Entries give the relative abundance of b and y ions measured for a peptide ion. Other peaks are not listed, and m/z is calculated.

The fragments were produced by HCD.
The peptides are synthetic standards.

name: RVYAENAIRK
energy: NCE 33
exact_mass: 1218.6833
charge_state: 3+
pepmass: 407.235
peaks:
- [147.113, 14.5, "y1"]
- [244.171, 12.3, "y4++"]
- [256.177, 34.0, "b2"]
- [301.193, 5.2, "y5++"]
- [303.214, 12.2, "y2"]
- [401.233, 3.2, "y7++"]
- [416.298, 35.9, "y3"]
- [419.240, 71.3, "b3"]
- [487.335, 53.2, "y4"]
- [490.277, 100.0, "b4"]
- [537.296, 2.3, "b9++"]
- [601.378, 47.4, "y5"]
- [619.320, 52.3, "b5"]
- [730.421, 11.5, "y6"]
- [733.363, 17.0, "b6"]
- [801.458, 2.3, "y7"]

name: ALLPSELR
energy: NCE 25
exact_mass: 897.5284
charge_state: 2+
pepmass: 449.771
peaks:
- [175.119, 0.9, "y1"]
- [185.128, 39.6, "b2"]
- [252.642, 0.1, "y4++"]
- [288.203, 3.5, "y2"]
- [298.213, 8.1, "b3"]
- [301.169, 34.1, "y5++"]
- [357.711, 18.3, "y6++"]
- [417.246, 0.7, "y3"]
- [504.278, 5.4, "y4"]
- [601.330, 100.0, "y5"]
- [714.414, 17.7, "y6"]
- [827.499, 0.2, "y7"]

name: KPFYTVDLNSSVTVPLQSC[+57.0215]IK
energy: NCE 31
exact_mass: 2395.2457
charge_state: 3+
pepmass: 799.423
peaks:
- [147.113, 4.8, "y1"]
- [226.155, 2.3, "b2"]
- [420.228, 2.8, "y3"]
- [423.231, 20.0, "y7++"]
- [507.260, 9.2, "y4"]
- [536.287, 2.0, "b4"]
- [539.782, 4.1, "b9++"]
- [583.298, 4.1, "b10++"]
- [635.318, 7.7, "y5"]
- [637.334, 2.8, "b5"]
- [726.872, 4.7, "b13++"]
- [736.403, 4.8, "b6"]
- [748.402, 5.8, "y6"]
- [845.455, 100.0, "y7"]
- [851.430, 9.3, "b7"]
- [944.523, 8.8, "y8"]
- [964.514, 11.6, "b8"]
- [1045.571, 21.0, "y9"]
- [1078.557, 16.9, "b9"]
- [1144.639, 3.1, "y10"]
- [1165.589, 4.0, "b10"]
- [1252.621, 5.8, "b11"]
- [1452.737, 2.2, "b13"]

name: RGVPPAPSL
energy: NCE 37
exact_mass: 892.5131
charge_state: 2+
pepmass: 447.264
peaks:
- [132.102, 8.9, "y1"]
- [205.629, 10.9, "b4++"]
- [214.130, 3.0, "b2"]
- [219.134, 19.3, "y2"]
- [254.156, 3.4, "b5++"]
- [313.198, 43.9, "b3"]
- [316.187, 35.8, "y3"]
- [387.224, 1.0, "y4"]
- [410.251, 6.0, "b4"]
- [507.304, 15.2, "b5"]
- [578.341, 100.0, "b6"]
- [581.329, 2.7, "y6"]
- [762.426, 4.1, "b8"]

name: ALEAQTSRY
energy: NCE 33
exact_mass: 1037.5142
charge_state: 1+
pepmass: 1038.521
peaks:
- [185.128, 33.0, "b2"]
- [314.171, 43.3, "b3"]
- [338.182, 9.8, "y2"]
- [385.208, 37.5, "b4"]
- [425.214, 12.5, "y3"]
- [513.267, 11.7, "b5"]
- [526.262, 9.2, "y4"]
- [614.314, 14.1, "b6"]
- [654.321, 6.8, "y5"]
- [701.346, 3.1, "b7"]
- [725.358, 100.0, "y6"]
- [854.400, 4.1, "y7"]
- [857.448, 41.2, "b8"]
- [967.484, 2.7, "y8"]

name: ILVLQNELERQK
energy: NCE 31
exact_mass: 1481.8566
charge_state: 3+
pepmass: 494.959
peaks:
- [147.113, 2.9, "y1"]
- [227.175, 31.3, "b2"]
- [275.171, 0.6, "y2"]
- [326.244, 5.4, "b3"]
- [337.203, 0.5, "y5++"]
- [401.725, 0.4, "y6++"]
- [431.272, 10.9, "y3"]
- [458.746, 3.5, "y7++"]
- [522.775, 22.5, "y8++"]
- [560.315, 9.2, "y4"]
- [579.317, 61.9, "y9++"]
- [628.852, 100.0, "y10++"]
- [673.399, 14.2, "y5"]
- [685.394, 40.5, "y11++"]
- [802.442, 9.2, "y6"]
- [916.485, 31.2, "y7"]
- [1044.543, 18.7, "y8"]
- [1157.627, 6.8, "y9"]